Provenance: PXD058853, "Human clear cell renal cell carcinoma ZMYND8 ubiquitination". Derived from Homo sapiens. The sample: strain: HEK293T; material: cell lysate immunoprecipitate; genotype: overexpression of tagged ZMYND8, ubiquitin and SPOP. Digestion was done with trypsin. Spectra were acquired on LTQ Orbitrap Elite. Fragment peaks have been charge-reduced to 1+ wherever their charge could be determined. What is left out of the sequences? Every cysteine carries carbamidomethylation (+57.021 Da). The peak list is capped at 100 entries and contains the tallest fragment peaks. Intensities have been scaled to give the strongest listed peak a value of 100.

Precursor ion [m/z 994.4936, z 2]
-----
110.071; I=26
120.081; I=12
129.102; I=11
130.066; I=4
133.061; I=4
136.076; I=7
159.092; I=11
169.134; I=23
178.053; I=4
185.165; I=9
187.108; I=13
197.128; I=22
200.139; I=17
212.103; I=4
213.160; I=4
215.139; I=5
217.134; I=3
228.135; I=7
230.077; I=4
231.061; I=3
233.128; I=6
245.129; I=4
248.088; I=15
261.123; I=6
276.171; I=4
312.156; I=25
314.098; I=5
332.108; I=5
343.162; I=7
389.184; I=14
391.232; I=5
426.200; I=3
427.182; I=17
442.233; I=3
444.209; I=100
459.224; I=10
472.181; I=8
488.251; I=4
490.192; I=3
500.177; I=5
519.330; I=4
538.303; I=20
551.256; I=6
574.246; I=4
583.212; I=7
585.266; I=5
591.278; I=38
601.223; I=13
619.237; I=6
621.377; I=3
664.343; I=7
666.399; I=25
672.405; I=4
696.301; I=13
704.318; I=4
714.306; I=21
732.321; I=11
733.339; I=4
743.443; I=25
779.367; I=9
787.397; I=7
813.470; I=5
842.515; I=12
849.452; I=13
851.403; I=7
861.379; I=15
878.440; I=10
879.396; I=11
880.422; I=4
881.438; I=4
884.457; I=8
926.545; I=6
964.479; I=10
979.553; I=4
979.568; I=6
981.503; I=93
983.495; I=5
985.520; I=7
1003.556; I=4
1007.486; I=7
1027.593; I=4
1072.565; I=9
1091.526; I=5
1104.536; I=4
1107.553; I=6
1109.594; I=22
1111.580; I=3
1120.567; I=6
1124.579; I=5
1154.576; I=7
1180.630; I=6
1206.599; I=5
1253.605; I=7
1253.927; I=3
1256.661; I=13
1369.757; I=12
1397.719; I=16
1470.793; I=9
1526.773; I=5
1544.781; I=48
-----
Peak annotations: y1 133.061, y2 248.088, y4 444.209, y5 591.278, y7 787.397, y8 884.457, y9 981.503, y10 1109.594, y11 1256.661, y12 1369.757, y13 1470.793, b3 332.108, b5 619.237, b6 732.321, b7 879.396, b8 1007.486, b9 1104.536, b12 1397.719, b13 1544.781, y2-H2O 230.077, y2-NH3 231.061, y4-H2O 426.200, y4-NH3 427.182, y5-NH3 574.246, y9-NH3 964.479, b3-H2O 314.098, b4-H2O 500.177, b5-H2O 601.223, b6-H2O 714.306, b7-H2O 861.379, b13-H2O 1526.773, internal PV-CO 169.134, internal PV 197.128, internal TL 215.139, internal FP-CO 217.134, internal FP 245.129, internal FK 276.171, internal PVD 312.156, internal PPPV 391.232, internal FPVD 459.224, internal SWTL 488.251, internal DSWT 490.192, internal PPPVF 538.303, imm. F 120.081, imm. W 159.092
Plausible peptides:
- EDSWTLFKPPPVFPVDN	0.99
Formula: C95H134N20O27 | Monoisotopic mass: 1986.9727 Da | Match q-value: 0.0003 | Protein match: FMR1-interacting protein NUFIP2 (NUFIP2, Q7Z417) | Protein positions: 331-347